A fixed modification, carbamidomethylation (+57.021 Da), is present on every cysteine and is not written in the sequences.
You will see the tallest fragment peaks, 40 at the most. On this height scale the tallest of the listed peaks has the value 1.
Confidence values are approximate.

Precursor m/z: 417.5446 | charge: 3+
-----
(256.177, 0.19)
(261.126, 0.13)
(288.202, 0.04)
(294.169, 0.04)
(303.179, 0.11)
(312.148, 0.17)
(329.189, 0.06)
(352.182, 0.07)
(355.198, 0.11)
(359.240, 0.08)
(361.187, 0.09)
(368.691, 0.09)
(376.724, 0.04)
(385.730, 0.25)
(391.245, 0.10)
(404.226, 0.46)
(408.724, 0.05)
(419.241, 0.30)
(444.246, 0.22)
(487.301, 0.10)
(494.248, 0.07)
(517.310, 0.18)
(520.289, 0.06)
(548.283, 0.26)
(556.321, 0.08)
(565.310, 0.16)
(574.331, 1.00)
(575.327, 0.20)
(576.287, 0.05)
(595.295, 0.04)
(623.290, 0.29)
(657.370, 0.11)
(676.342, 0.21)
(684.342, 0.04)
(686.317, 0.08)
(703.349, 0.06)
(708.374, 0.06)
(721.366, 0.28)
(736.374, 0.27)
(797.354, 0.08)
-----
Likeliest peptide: RVYEQMAEPK [99%]
Modified residues: none | Formula: C54H87N15O17S | Calculated mass: 1249.6125 Da | Error: -0.4 ppm | Bond coverage: 5 of 9 | Taxon: Myxococcus xanthus | Precursor neutral mass: 1249.612 Da | Stretches of unproven order: R1-V2, A7-K10
Fragment assignments: b3+ 419.24 | b4+ 548.28 | y4+ 444.25 | b5+ 676.34 | b2+ 256.18 | y3-H2O+ 355.20 | a3+ 391.25 | y6-NH3+ 686.32 | a4+ 520.29 | y6+ 703.35
Likely co-fragmented peptide: RHAEELITAGR [z=3] - b2+ 294.17 | y3+ 303.18 | y4+ 404.23 | b4+ 494.25 | y5+ 517.31 | b5+ 623.29 | b6+ 736.37

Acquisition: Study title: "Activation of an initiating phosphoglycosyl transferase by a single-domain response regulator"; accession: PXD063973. The sample under study is from Myxococcus xanthus DK 1622. Conditions of this sample: strain: DK1622 background; material: cells. Digested with trypsin. Acquisition details: instrument Orbitrap Exploris 480, fragmentation HCD.